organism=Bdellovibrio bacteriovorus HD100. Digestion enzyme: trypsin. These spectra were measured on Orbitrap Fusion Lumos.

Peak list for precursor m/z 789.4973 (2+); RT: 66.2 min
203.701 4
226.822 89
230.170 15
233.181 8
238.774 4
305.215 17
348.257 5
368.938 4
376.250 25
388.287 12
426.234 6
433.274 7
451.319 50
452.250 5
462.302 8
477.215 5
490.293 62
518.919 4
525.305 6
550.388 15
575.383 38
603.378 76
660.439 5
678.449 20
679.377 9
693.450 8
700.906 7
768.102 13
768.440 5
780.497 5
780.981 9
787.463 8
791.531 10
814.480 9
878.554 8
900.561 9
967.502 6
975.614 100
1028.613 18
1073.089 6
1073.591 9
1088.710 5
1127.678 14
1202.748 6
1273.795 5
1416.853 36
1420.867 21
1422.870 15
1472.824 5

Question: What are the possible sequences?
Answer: [TMTpro]-ANIPSLQVK[TMTpro]
Assignment confidence: confident, 99%

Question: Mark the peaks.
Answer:
| m/z | ion |
|---|---|
| 451.319 | y1 |
| 550.388 | y2 |
| 678.449 | y3 |
| 791.531 | y4 |
| 878.554 | y5 |
| 975.614 | y6 |
| 1088.710 | y7 |
| 1202.748 | y8 |
| 376.250 | b1 |
| 490.293 | b2 |
| 603.378 | b3 |
| 787.463 | b5 |
| 1028.613 | b7 |
| 1127.678 | b8 |
| 660.439 | y3-18 |
| 348.257 | a1 |
| 462.302 | a2 |
| 575.383 | a3 |
| 780.497 | prec-18^2 |
| 780.981 | prec-17^2 |
| 426.234 | int. PSLQ |
| 525.305 | int. PSLQV |
| 305.215 | intact tag |

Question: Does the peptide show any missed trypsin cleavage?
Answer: Zero missed sites.